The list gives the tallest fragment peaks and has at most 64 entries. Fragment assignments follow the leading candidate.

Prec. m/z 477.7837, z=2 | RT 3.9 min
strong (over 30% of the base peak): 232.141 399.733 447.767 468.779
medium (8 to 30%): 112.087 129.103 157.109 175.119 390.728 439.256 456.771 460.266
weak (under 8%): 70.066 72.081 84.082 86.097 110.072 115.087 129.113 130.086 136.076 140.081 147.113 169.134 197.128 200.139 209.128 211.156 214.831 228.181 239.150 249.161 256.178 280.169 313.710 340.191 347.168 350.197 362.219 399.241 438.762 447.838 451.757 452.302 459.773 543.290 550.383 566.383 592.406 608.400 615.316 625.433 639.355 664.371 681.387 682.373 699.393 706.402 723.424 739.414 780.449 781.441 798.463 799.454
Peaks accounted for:
175.119 → y1 +R
232.141 → y2 +G
347.168 → y3 +D
699.393 → y6 +PVR
350.197 → y6++
798.463 → y7 +V
399.733 → y7++
256.178 → b2 +RV
452.302 → b4 +PV
608.400 → b5 +R
723.424 → b6 +D
362.219 → b6++
780.449 → b7 +G
390.728 → b7++
157.109 → y1-H2O
681.387 → y6-H2O
682.373 → y6-NH3
781.441 → y7-NH3
239.150 → b2-NH3
706.402 → b6-NH3
129.113 → a1
228.181 → a2
468.779 → prec-H2O++
169.134 → int(VP-CO)
197.128 → int(VP)
70.066 → imm. P
72.081 → imm. V
112.087 → imm. R-NH3
Plausible peptides:
1. RVPVRDGR, probability 99%
Chemical formula: C39H71N17O11; Mass error: +1.0 ppm; Matched intensity: 61%; Neutral mass: 953.553 Da; Residues the ladder does not order: P3-V4

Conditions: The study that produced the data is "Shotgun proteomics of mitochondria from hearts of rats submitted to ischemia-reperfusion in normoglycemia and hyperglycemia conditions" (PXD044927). The sample under study is from Rattus norvegicus. The sample: material: cardiac mitochondria; treatment: ex vivo ischemia-reperfusion; medium: hyperglycemic Krebs-Henseleit buffer. Proteins were cut into peptides with trypsin. The instrument used was Q Exactive HF.